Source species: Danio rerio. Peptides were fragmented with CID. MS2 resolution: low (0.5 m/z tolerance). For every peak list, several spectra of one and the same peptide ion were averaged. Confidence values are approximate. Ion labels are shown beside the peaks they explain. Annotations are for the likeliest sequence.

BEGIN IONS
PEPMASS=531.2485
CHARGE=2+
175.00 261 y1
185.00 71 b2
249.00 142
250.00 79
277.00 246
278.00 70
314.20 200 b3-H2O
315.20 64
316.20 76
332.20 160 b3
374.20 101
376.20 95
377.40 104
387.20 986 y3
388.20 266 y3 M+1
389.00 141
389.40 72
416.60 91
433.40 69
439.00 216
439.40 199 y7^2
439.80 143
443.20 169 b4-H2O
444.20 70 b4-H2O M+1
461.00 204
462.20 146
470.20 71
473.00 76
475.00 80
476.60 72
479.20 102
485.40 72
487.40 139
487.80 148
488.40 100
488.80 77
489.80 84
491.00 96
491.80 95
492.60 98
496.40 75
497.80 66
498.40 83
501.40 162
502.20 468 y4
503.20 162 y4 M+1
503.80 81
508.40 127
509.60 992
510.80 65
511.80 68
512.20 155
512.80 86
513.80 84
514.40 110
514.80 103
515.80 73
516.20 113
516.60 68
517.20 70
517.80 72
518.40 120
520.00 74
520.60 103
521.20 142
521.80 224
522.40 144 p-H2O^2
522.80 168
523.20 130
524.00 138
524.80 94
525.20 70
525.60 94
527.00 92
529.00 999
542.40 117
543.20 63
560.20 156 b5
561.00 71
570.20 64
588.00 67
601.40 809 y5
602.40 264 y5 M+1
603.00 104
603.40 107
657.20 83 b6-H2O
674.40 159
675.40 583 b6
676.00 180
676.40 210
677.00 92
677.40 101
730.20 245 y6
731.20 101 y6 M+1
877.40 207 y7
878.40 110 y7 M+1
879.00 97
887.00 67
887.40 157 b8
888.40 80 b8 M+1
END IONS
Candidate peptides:
1) SPFEVDPDR (99%)
Mods: none
Formula: C46H68N12O17
Residues the ladder does not order: S1-P2, P7-D8